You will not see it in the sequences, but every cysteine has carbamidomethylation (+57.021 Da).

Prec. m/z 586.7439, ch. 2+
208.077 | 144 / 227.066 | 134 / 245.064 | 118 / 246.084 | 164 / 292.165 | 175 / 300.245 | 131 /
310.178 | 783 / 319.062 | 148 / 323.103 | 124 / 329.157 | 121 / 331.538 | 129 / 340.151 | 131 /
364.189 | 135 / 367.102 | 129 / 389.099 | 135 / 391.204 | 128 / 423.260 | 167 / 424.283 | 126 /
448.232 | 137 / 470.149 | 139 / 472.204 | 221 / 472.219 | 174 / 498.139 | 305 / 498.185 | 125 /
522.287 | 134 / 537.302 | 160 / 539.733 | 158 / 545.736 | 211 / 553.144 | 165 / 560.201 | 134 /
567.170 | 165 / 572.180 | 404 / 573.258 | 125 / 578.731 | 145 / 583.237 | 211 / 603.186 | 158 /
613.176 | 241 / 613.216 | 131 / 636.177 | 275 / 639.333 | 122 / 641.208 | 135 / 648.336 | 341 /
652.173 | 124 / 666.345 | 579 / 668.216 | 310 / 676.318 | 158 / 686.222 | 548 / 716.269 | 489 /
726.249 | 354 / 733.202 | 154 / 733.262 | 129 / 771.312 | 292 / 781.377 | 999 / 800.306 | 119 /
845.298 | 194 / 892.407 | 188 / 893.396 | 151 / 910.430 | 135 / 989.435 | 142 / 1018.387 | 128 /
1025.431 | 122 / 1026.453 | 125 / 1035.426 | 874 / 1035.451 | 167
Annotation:
292.165,y2-H2O+
310.178,y2+
423.260,y3+
472.204,int. DENI
537.302,y4+
572.180,b5-CH4SO+
636.177,b5+
648.336,y5-H2O+
666.345,y5+
686.222,b6-CH4SO+
733.202,b6-NH3+
781.377,y6+
845.298,b7-H2O+
892.407,y7-H2O+
893.396,y7-NH3+
910.430,y7+
1025.431,y8+
Peptide: M(ox)DEDENIYK
ID confidence: 99%
Modifications: oxidation on M1
Error: +2.5 ppm
Bond coverage: 7 of 8
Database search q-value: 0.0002
Measured neutral mass: 1171.473 Da

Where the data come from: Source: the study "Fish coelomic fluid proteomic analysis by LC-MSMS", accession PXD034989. Proteolysis was carried out with trypsin. Instrument: timsTOF Pro.